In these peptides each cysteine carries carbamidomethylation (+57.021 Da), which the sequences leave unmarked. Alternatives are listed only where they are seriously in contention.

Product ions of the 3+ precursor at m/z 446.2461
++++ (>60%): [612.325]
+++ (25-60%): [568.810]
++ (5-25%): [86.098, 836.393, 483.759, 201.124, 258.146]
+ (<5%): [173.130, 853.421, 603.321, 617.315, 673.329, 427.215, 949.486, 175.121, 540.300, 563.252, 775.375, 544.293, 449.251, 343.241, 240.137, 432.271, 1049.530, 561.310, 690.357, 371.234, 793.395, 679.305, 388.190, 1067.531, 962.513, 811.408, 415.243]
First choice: [Gln->pyro-Glu]-QQEDKLQPVLR [70%] or something unlisted [30%]
Peak assignments:
175.121	y1
853.421	b7
427.215	b7^2
1049.530	b9
540.300	y9-H2O^2
836.393	b7-NH3
86.098	imm. L/I

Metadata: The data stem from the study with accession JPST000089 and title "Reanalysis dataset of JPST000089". Sample from Homo sapiens. Experimental condition: strain: TIG-120; material: dermal fibroblast cells. enzyme=trypsin. The instrument in this experiment was TripleTOF 5600.